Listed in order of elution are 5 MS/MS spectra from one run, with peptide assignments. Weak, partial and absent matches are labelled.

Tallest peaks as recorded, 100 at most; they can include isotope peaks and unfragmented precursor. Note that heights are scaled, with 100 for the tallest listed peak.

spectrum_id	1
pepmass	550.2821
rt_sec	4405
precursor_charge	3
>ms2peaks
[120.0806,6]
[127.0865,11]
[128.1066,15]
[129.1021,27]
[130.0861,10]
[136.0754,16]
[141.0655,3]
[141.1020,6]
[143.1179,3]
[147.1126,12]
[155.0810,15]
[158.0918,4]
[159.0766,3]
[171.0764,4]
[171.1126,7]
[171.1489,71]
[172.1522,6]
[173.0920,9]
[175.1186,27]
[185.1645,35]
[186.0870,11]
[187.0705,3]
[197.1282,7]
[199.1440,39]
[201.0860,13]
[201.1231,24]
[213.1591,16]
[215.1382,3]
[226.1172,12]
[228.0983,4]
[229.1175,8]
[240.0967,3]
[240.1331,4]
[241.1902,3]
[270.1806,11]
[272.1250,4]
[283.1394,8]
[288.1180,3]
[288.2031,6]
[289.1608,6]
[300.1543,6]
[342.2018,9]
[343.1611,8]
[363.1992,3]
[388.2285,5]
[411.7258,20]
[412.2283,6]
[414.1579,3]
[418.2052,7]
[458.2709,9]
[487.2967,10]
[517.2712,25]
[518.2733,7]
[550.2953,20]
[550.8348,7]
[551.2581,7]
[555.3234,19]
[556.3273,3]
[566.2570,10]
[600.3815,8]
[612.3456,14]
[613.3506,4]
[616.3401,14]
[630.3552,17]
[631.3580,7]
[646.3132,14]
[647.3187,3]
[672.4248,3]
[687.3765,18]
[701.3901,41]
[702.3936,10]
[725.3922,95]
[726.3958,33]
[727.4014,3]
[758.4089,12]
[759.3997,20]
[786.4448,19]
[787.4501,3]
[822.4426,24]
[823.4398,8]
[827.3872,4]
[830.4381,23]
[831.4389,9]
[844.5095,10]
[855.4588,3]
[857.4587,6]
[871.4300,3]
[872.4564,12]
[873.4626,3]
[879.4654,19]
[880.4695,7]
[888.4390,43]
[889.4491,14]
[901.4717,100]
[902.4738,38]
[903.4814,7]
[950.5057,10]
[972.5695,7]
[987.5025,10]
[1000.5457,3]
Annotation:
m/z 175.12: y(1)+
m/z 288.20: y(2)+
m/z 616.34: y(5)+
m/z 1000.55: y(8)+
m/z 630.36: y(10)++
m/z 187.07: b(2)+
m/z 901.47: b(8)+
m/z 158.09: y(1)-NH3+
m/z 240.10: b(3)-H2O+
m/z 159.08: a(2)+
m/z 873.46: a(8)+
m/z 902.47: b(8)+ isotope
m/z 903.48: b(8)+ 2nd isotope
Candidate sequences: {"EGAEKMVREAEQLR isolated at M+3": 0.90}
PTMs: none
Explained intensity: 17%
Organism: Mus musculus
Measured neutral mass: 1647.824 Da (M+3 peak)

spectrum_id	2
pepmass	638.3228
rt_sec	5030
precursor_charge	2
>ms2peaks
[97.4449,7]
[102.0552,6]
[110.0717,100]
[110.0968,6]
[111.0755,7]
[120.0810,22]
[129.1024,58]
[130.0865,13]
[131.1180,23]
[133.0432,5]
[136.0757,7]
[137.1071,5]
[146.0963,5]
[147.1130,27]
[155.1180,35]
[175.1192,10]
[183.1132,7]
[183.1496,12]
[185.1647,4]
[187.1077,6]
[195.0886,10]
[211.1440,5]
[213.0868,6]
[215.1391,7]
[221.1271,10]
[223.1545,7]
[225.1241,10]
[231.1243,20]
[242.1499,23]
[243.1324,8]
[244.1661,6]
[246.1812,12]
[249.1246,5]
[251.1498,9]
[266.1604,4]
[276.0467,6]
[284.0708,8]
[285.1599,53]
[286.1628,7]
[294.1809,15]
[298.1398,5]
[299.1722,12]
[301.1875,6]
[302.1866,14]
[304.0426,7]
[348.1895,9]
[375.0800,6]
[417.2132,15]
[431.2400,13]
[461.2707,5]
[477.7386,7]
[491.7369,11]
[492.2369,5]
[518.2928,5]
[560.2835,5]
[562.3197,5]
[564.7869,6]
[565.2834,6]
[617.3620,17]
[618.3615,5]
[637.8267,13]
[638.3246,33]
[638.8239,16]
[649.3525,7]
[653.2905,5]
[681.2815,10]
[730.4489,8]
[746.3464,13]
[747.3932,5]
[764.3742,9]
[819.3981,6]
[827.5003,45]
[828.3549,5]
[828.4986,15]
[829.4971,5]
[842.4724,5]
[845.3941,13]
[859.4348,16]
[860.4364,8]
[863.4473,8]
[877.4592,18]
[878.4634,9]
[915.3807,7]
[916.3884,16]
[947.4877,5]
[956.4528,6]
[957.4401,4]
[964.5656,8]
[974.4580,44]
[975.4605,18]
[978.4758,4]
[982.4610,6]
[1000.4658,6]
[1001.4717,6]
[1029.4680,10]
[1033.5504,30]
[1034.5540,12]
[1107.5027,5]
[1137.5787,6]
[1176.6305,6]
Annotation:
m/z 147.11: y(1)+
m/z 294.18: y(2)+
m/z 431.24: y(3)+
m/z 560.28: y(4)+
m/z 746.35: y(6)+
m/z 859.43: y(7)+
m/z 974.46: y(8)+
m/z 302.19: b(2)+
m/z 417.21: b(3)+
m/z 982.46: b(8)+
m/z 491.74: b(8)++
m/z 129.10: y(1)-H2O+
m/z 130.09: y(1)-NH3+
m/z 956.45: y(8)-H2O+
m/z 957.44: y(8)-NH3+
m/z 285.16: b(2)-NH3+
m/z 146.10: a(1)+
m/z 638.32: prec++
m/z 102.06: imm(E)
m/z 110.07: imm(H)
m/z 120.08: imm(F)
m/z 111.08: imm(H) isotope
m/z 286.16: b(2)-NH3+ isotope
m/z 492.24: b(8)++ isotope
m/z 638.82: prec++ isotope
m/z 860.44: y(7)+ isotope
m/z 975.46: y(8)+ isotope
Candidate sequences: {"[Delta:H(2)C(2)]-FKDLGEEHFK": 0.65}
Measured neutral mass: 1274.631 Da

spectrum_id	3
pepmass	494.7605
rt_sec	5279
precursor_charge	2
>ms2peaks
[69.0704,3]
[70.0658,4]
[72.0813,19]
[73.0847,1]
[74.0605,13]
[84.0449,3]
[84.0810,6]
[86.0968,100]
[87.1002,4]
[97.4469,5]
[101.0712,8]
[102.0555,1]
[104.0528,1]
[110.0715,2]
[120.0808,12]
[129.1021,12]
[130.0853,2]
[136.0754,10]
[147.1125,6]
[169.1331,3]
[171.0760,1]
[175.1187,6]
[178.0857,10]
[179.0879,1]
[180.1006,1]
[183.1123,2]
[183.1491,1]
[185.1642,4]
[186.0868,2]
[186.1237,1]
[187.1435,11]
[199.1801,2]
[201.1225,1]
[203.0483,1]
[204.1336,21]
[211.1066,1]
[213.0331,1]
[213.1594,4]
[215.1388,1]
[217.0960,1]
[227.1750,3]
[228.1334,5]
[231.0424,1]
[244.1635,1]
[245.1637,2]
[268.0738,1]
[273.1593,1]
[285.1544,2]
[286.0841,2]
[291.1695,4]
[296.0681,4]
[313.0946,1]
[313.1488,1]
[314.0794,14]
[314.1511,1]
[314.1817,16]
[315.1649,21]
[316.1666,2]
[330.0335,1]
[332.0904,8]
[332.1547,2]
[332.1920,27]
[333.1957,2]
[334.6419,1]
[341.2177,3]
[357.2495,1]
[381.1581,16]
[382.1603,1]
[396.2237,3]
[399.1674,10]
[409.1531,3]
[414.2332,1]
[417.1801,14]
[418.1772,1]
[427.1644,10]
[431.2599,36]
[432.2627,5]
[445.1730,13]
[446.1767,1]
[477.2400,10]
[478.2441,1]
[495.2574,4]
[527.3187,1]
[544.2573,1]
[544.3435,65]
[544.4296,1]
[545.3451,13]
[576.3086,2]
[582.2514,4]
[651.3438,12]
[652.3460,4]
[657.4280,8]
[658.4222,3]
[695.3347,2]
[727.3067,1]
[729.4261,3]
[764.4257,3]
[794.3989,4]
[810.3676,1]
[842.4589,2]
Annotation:
m/z 147.11: y(1)+
m/z 204.13: y(2)+
m/z 332.19: y(3)+
m/z 431.26: y(4)+
m/z 544.34: y(5)+
m/z 657.43: y(6)+
m/z 231.04: b(2)+
m/z 332.09: b(3)+
m/z 445.17: b(4)+
m/z 129.10: y(1)-H2O+
m/z 130.09: y(1)-NH3+
m/z 186.12: y(2)-H2O+
m/z 314.18: y(3)-H2O+
m/z 315.16: y(3)-NH3+
m/z 414.23: y(4)-NH3+
m/z 527.32: y(5)-NH3+
m/z 213.03: b(2)-H2O+
m/z 314.08: b(3)-H2O+
m/z 427.16: b(4)-H2O+
m/z 203.05: a(2)+
m/z 417.18: a(4)+
m/z 185.16: internal LV-CO
m/z 186.09: internal QG
m/z 187.14: internal TI-CO
m/z 199.18: internal IL-CO
m/z 213.16: internal LV
m/z 215.14: internal TI
m/z 227.18: internal IL
m/z 228.13: internal VQ
m/z 285.15: internal VQG
m/z 341.22: internal LVQ
m/z 72.08: imm(V)
m/z 74.06: imm(T)
m/z 84.04: imm(Q-NH3)
m/z 84.08: imm(K-NH3)
m/z 86.10: imm(L/I)
m/z 101.07: imm(Q)
m/z 73.08: imm(V) isotope
m/z 87.10: imm(L/I) isotope
m/z 316.17: y(3)-NH3+ isotope
m/z 333.20: y(3)+ isotope
m/z 432.26: y(4)+ isotope
m/z 446.18: b(4)+ isotope
m/z 545.35: y(5)+ isotope
Candidate sequences: {"C[Pyro-carbamidomethyl]STILVQGK": 0.70}
Measured neutral mass: 987.506 Da

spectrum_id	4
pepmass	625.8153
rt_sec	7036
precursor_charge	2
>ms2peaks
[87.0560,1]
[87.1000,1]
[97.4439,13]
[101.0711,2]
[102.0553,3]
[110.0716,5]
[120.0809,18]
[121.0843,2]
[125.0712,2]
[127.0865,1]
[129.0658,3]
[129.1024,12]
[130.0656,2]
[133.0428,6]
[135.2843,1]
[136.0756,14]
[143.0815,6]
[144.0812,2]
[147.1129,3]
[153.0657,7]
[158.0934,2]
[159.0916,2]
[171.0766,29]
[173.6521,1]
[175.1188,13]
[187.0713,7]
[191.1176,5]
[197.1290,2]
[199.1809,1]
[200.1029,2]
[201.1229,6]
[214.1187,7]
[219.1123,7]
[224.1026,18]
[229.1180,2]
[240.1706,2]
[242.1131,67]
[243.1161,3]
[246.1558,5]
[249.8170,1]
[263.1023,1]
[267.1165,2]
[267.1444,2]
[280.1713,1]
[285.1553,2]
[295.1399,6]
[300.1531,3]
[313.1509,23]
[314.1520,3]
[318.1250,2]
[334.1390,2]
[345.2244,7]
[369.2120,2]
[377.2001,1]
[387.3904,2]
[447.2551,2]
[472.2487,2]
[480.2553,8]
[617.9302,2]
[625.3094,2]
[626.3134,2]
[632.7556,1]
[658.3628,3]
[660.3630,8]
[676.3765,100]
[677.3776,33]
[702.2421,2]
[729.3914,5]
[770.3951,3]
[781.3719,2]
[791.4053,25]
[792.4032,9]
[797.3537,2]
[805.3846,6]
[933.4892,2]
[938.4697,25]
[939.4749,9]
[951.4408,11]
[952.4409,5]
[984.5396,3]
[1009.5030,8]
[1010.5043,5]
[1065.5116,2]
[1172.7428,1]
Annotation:
m/z 175.12: y(1)+
m/z 246.16: y(2)+
m/z 480.26: y(4)+
m/z 676.38: y(6)+
m/z 791.41: y(7)+
m/z 938.47: y(8)+
m/z 1009.50: y(9)+
m/z 171.08: b(2)+
m/z 242.11: b(3)+
m/z 313.15: b(4)+
m/z 158.09: y(1)-NH3+
m/z 658.36: y(6)-H2O+
m/z 153.07: b(2)-H2O+
m/z 224.10: b(3)-H2O+
m/z 295.14: b(4)-H2O+
m/z 143.08: a(2)+
m/z 214.12: a(3)+
m/z 285.16: a(4)+
m/z 101.07: internal GA-CO
m/z 129.07: internal GA
m/z 191.12: internal AF-CO
m/z 197.13: internal PV
m/z 200.10: internal GAA
m/z 219.11: internal AF
m/z 263.10: internal FD
m/z 334.14: internal AFD
m/z 120.08: imm(F)
m/z 121.08: imm(F) isotope
m/z 243.12: b(3)+ isotope
m/z 314.15: b(4)+ isotope
m/z 677.38: y(6)+ isotope
m/z 792.40: y(7)+ isotope
m/z 939.47: y(8)+ isotope
m/z 1010.50: y(9)+ isotope
Candidate sequences: {"[Acetyl]-AGAAFDPVSFAR": 0.85}
PTMs: acetylation on the N-terminus
Mass error: +5.5 ppm
Explained intensity: 72%
Organism: Mus musculus
Measured neutral mass: 1249.616 Da

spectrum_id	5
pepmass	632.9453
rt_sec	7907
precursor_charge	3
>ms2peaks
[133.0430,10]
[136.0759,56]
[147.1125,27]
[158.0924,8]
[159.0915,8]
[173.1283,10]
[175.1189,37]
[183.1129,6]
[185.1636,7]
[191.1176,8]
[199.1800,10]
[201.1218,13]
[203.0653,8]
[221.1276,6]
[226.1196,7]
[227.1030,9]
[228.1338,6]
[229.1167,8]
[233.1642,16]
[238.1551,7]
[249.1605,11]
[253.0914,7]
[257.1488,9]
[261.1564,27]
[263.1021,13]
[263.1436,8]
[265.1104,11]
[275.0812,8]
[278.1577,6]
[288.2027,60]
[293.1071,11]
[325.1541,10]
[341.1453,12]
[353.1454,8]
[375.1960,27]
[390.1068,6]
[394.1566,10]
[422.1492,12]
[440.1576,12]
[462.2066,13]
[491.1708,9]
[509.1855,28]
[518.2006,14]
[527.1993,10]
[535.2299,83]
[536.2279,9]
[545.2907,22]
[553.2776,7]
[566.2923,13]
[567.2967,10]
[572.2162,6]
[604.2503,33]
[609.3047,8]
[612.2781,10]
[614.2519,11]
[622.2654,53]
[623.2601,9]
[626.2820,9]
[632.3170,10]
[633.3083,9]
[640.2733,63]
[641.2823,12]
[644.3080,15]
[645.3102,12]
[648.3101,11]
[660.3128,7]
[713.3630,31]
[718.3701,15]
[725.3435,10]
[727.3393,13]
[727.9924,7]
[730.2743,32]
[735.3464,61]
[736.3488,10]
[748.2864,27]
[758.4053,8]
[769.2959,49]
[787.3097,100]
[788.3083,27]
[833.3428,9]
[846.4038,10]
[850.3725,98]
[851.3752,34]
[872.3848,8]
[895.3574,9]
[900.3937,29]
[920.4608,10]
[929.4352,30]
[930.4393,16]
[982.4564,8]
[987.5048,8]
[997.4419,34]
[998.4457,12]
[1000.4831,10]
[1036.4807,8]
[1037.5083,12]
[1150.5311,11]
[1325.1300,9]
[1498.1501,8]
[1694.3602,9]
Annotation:
m/z 147.11: y(1)+
m/z 261.16: y(2)+
m/z 375.20: y(3)+
m/z 535.23: y(4)+
m/z 648.31: y(5)+
m/z 735.35: y(6)+
m/z 850.37: y(7)+
m/z 997.44: y(8)+
m/z 440.16: b(3)+
m/z 527.20: b(4)+
m/z 640.27: b(5)+
m/z 787.31: b(6)+
m/z 394.16: b(6)++
m/z 900.39: b(7)+
m/z 518.20: y(4)-NH3+
m/z 833.34: y(7)-NH3+
m/z 293.11: b(2)-H2O+
m/z 422.15: b(3)-H2O+
m/z 509.19: b(4)-H2O+
m/z 622.27: b(5)-H2O+
m/z 769.30: b(6)-H2O+
m/z 612.28: a(5)+
m/z 173.13: internal SL-CO
m/z 183.11: internal SL-H2O
m/z 201.12: internal SL
m/z 203.07: internal DS
m/z 263.10: internal FD
m/z 275.08: internal C[Carbamidomethyl]N
m/z 133.04: imm(C(cam))
m/z 641.28: b(5)+ isotope
m/z 736.35: y(6)+ isotope
m/z 788.31: b(6)+ isotope
m/z 851.38: y(7)+ isotope
m/z 998.45: y(8)+ isotope
Candidate sequences: {"[Acetyl]-MHESLM[Oxidation]LFDSIC[Carbamidomethyl]NNK": 0.90}
PTMs: acetylation on the N-terminus, oxidation on M6 and carbamidomethylation on C12
Mass error: -4.0 ppm
Explained intensity: 52%
Organism: Mus musculus
Measured neutral mass: 1895.814 Da

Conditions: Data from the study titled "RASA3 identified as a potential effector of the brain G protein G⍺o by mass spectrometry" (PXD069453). The sample material stems from Mus musculus. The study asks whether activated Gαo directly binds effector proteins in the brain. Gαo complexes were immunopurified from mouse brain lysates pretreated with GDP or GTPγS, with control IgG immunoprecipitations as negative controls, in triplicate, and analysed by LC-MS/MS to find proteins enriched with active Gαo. Whole brain lysate pretreated with GDP or GTPγS; anti-Gαo or control IgG crosslinked-bead IP; short SDS-PAGE gel plug, in-gel trypsin digestion; nanoACQUITY UPLC C18, Q Exactive Plus DDA HCD. The sample: material: whole brain lysate immunoprecipitate; treatment: anti-Gαo IP, GTPγS; dose: 100 µM nucleotide; extract: gel plug in-gel tryptic digest. The sample was digested using trypsin. Data were collected with HCD fragmentation on Q Exactive Plus.